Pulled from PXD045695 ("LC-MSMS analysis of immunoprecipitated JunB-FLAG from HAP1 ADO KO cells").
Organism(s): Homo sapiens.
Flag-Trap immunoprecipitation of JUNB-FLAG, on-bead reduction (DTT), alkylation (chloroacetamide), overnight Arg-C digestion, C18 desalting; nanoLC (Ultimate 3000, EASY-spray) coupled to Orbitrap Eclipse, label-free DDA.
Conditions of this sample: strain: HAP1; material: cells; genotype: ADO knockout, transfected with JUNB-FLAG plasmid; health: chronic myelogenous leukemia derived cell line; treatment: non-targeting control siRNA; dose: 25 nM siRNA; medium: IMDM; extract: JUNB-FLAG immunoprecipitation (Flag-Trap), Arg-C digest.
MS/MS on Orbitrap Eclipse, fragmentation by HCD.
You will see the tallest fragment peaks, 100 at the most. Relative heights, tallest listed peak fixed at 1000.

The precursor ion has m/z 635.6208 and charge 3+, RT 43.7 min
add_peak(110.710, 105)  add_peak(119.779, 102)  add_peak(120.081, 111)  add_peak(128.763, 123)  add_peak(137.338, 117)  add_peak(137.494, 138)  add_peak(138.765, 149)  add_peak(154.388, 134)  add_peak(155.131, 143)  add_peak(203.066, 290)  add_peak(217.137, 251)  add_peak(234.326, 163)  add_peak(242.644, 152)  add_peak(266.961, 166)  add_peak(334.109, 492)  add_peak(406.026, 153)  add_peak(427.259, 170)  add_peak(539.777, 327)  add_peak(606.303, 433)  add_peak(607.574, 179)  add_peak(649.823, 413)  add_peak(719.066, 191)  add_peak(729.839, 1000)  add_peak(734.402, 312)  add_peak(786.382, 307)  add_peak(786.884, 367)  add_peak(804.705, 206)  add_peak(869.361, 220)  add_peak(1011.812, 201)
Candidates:
  SDMIC[Carbamidomethyl]GYAC[Carbamidomethyl]LKGTAAMR | fairly high, 90%
Mods: carbamidomethylation on C5 and carbamidomethylation on C9; Molecular formula: C77H129N23O25S4; Theoretical neutral mass: 1903.8413 Da; Precursor mass error: -0.4 ppm; Explained intensity: 55%; Backbone bonds with an ion: 7 of 16
Explained peaks: 606.303: y6, 734.402: y7, 539.777: y10^2+, 649.823: y12^2+, 729.839: y13^2+, 786.382: y14^2+, 203.066: b2, 334.109: b3, 786.884: y14^2+ 13C